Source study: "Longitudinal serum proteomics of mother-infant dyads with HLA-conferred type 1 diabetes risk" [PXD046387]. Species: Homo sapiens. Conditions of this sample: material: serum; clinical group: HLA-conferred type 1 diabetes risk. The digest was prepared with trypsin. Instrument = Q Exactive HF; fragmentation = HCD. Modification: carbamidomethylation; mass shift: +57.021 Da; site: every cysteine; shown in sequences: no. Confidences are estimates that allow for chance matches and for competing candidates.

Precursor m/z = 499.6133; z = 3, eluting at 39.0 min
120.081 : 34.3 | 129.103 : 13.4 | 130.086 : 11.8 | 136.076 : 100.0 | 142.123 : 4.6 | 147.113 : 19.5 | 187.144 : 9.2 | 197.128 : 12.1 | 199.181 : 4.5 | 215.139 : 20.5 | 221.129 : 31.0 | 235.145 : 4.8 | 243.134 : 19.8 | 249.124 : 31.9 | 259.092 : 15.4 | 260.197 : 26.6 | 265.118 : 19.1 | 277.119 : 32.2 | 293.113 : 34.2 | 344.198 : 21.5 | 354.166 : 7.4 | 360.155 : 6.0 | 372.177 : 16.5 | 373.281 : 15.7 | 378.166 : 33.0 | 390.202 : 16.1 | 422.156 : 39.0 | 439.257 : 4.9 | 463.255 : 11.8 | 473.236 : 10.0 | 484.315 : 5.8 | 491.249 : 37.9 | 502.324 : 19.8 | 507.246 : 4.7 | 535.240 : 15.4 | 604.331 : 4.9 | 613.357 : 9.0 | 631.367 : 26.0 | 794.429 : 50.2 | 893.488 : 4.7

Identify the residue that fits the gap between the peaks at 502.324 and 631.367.
The interval measures 129.043 and matches glutamate (E), residue mass 129.043.

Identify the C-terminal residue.
K, that is, lysine.

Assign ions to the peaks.
147.113 (y1), 260.197 (y2), 373.281 (y3), 187.144 (y3 2+), 502.324 (y4), 631.367 (y5), 794.429 (y6), 215.139 (b2), 491.249 (b4), 604.331 (b5), 129.103 (y1-H2O), 130.086 (y1-NH3), 484.315 (y4-H2O), 613.357 (y5-H2O), 197.128 (b2-H2O), 344.198 (b3-H2O), 473.236 (b4-H2O), 463.255 (a4), 221.129 (internal TF-CO), 243.134 (internal EL), 249.124 (internal TF), 259.092 (internal EE), 265.118 (internal YE-CO), 277.119 (internal FE), 293.113 (internal YE), 354.166 (internal EEL-H2O), 360.155 (internal TFE-H2O), 372.177 (internal EEL), 378.166 (internal TFE), 390.202 (internal FEL), 422.156 (internal YEE), 535.240 (internal YEEL), 120.081 (immonium F), 136.076 (immonium Y)

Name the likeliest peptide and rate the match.
1) ITFELVYEELLK	very strong